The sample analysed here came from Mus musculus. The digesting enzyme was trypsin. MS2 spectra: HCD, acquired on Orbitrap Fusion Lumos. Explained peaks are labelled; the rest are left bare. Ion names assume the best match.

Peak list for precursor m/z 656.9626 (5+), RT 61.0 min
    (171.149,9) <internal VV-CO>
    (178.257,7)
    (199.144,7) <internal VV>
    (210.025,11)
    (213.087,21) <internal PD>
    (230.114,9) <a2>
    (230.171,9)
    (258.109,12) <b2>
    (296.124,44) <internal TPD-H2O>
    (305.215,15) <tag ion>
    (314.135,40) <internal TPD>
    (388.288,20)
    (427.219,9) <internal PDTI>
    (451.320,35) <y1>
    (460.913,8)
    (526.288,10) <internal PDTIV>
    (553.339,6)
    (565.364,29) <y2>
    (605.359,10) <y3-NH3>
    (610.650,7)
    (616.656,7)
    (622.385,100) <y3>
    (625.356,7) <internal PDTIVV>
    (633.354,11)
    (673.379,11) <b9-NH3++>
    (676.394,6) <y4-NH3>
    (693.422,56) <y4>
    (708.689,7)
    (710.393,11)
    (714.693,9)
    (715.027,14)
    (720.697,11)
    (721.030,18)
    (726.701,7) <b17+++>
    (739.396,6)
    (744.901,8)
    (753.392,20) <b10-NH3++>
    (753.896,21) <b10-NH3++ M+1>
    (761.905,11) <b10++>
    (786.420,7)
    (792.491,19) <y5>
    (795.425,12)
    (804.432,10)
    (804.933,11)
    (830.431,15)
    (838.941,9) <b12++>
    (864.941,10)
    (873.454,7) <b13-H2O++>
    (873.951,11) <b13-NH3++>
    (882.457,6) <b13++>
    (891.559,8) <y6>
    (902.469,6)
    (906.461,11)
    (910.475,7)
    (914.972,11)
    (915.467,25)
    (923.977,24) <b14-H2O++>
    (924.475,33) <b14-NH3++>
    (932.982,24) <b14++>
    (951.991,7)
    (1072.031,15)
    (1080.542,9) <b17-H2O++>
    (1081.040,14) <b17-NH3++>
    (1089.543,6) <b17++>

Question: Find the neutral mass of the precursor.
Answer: First m/z − 1.00728, then × 5: 3279.777 Da.

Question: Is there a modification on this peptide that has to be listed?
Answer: Yes, report a TMTpro tag on K5, carbamidomethylation on C10 and a TMTpro tag on K25.

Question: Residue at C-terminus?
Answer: K, lysine.

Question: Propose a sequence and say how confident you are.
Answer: QEPPK[+304.2071]IHLDC[+57.0215]PGSTPDTIVVVAGNK[+304.2071], near certain, 99%